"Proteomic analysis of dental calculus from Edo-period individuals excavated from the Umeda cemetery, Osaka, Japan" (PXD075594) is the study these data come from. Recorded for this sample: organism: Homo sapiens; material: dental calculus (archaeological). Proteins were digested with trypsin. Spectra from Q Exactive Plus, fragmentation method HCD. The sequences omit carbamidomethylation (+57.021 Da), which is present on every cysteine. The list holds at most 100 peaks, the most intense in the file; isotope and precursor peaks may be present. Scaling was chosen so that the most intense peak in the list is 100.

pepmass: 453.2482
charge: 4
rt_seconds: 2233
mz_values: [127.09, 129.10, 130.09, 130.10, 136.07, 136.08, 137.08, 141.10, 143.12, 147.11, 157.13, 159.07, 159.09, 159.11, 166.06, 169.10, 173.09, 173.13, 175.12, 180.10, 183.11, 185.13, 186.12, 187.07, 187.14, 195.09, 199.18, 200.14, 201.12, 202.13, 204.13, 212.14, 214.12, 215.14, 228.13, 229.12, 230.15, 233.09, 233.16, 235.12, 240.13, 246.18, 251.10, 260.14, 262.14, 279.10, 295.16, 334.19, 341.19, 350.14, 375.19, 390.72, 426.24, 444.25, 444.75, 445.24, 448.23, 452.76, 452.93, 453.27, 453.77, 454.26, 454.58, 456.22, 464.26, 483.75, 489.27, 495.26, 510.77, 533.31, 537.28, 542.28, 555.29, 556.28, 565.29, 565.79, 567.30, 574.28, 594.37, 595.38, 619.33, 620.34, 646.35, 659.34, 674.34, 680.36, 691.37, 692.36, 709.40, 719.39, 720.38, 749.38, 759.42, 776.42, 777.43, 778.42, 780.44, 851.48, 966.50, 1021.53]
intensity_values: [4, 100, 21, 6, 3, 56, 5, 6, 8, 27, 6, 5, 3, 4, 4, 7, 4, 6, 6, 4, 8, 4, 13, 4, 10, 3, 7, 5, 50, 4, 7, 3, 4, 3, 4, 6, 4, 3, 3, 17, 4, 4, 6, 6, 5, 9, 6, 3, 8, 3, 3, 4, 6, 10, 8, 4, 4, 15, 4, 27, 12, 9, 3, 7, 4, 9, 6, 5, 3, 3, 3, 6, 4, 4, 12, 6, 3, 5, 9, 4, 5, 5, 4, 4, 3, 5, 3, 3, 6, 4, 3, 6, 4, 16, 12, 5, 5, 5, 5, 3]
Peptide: TKPHVNIGTIGHVDHGK (confidence 0.70) or TKPHVNIGTLGHVDHGK (confidence 0.25)
Mass alone cannot separate the I and L versions.
Annotated peaks for the first candidate: 129.10 y1-H2O, 130.09 y1-NH3, 130.10 y1-H2O isotope, 147.11 y1, 186.12 y2-H2O, 204.13 y2, 212.14 b2-H2O, 230.15 b2, 341.19 y3, 375.19 y7++, 456.22 y4, 464.26 b4, 495.26 y14+++, 510.77 y10++, 537.28 y5-H2O, 555.29 y5, 567.30 y11++, 674.34 y6-H2O, 692.36 y6, 749.38 y7